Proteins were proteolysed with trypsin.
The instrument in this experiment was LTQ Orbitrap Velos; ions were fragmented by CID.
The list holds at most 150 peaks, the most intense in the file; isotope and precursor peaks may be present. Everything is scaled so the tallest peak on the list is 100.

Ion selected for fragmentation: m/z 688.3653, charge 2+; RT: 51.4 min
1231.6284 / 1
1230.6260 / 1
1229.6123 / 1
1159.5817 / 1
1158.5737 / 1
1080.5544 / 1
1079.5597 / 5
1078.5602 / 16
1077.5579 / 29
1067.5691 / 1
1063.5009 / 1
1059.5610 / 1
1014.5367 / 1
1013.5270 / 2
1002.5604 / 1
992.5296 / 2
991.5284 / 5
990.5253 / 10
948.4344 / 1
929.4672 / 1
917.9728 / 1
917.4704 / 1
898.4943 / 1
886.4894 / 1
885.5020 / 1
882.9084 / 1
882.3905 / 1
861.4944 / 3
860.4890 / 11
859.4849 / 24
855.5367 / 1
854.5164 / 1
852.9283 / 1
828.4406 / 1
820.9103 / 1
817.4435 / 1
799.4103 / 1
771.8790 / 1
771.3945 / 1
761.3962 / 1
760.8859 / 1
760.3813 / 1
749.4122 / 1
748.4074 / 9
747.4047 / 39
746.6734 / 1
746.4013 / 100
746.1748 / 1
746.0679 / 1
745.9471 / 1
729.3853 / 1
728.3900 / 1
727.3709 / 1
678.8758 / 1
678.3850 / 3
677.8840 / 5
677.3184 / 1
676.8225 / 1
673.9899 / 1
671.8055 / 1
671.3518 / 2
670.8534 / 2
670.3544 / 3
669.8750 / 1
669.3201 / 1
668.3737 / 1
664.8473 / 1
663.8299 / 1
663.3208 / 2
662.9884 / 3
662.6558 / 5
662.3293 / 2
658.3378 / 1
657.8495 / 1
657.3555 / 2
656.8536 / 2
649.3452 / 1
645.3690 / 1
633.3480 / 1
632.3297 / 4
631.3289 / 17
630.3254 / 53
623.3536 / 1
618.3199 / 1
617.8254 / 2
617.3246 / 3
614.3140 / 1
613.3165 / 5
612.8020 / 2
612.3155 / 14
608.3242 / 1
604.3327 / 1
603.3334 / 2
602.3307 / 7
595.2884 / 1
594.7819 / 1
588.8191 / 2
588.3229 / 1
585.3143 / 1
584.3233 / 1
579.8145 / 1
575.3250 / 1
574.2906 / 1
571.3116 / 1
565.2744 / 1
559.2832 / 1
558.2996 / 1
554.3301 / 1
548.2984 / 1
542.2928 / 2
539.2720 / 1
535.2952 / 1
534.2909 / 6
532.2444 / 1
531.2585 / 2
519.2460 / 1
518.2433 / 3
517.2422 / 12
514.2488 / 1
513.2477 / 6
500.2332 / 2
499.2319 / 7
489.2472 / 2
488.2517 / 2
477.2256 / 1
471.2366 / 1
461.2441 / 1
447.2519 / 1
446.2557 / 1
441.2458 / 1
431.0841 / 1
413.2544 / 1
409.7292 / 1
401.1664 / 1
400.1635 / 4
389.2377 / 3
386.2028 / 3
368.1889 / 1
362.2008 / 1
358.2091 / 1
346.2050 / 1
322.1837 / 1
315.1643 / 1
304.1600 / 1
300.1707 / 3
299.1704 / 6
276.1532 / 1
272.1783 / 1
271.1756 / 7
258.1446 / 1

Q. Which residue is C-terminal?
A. The residue is lysine (K).

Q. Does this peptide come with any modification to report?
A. No, none.

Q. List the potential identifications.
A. AAGVSMIPTTTGAAK (confidence 99%)

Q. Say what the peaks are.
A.
ion	m/z
y(4)	346.2050
y(5)	447.2519
y(6)	548.2984
y(7)	649.3452
y(8)	746.4013
y(9)	859.4849
y(10)	990.5253
y(11)	1077.5579
y(12)++	588.8191
y(13)++	617.3246
b(4)	299.1704
b(5)	386.2028
b(6)	517.2422
b(7)	630.3254
b(8)	727.3709
b(10)	929.4672
b(13)	1158.5737
b(14)	1229.6123
y(3)-H2O	271.1756
y(8)-H2O	728.3900
y(12)-H2O++	579.8145
y(13)-H2O++	608.3242
b(5)-H2O	368.1889
b(6)-H2O	499.2319
b(7)-H2O	612.3155
a(5)	358.2091
a(6)	489.2472
a(7)	602.3307
AGVS internal	315.1643
y(3)-H2O isotope	272.1783
b(4) isotope	300.1707
b(6)-H2O isotope	500.2332
b(6) isotope	518.2433
b(6) 2nd isotope	519.2460
a(7) isotope	603.3334
a(7) 2nd isotope	604.3327
b(7)-H2O isotope	613.3165
y(13)++ isotope	617.8254
b(7) isotope	631.3289
b(7) 2nd isotope	632.3297
y(8) isotope	747.4047
y(8) 2nd isotope	748.4074
y(8) 3rd isotope	749.4122
y(9) isotope	860.4890
y(9) 2nd isotope	861.4944
y(10) isotope	991.5284
y(10) 2nd isotope	992.5296
y(11) isotope	1078.5602
y(11) 2nd isotope	1079.5597
y(11) 3rd isotope	1080.5544
b(13) isotope	1159.5817
b(14) isotope	1230.6260
b(14) 2nd isotope	1231.6284